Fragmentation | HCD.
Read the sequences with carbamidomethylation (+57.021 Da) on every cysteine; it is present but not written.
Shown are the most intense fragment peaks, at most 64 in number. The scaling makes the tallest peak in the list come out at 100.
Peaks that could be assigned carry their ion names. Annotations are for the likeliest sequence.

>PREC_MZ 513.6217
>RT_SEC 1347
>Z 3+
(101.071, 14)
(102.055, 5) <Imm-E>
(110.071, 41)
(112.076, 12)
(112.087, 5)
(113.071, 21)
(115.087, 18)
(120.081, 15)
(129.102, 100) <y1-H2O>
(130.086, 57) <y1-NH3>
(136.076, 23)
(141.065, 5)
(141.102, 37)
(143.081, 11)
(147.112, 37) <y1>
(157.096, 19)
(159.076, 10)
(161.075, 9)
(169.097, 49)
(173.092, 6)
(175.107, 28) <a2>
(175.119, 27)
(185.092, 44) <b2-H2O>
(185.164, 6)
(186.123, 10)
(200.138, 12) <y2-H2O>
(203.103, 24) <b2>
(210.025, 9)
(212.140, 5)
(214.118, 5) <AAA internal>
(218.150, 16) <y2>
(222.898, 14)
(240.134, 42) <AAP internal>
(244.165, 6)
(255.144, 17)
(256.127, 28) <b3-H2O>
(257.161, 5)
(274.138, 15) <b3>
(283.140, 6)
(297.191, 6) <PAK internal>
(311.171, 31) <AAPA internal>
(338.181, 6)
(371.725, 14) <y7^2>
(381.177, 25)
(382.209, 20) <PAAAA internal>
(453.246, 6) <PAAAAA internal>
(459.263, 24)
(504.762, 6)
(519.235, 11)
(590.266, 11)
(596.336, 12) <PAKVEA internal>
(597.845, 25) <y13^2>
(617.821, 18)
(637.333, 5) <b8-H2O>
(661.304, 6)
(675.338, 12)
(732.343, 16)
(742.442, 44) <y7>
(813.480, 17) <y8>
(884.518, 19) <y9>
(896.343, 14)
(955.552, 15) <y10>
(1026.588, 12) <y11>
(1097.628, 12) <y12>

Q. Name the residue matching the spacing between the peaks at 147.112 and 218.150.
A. Observed difference: 71.038. Matching residue: alanine (A). Residue mass: 71.037.

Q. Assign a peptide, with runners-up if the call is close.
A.
1. TTAAPAAAAAPAKVEAK (high, 99%)

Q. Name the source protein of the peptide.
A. Putative ribosomal protein uL10-like (RPLP0P6, Q8NHW5), residues 285 to 301 (other genes whose proteins hold it: 1).

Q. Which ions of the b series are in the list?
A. b2 and b3.

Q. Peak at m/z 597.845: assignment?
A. The annotation at m/z 597.845 is y13^2, which stands for the last 13 residues (PAAAAAPAKVEAK), charge 2+.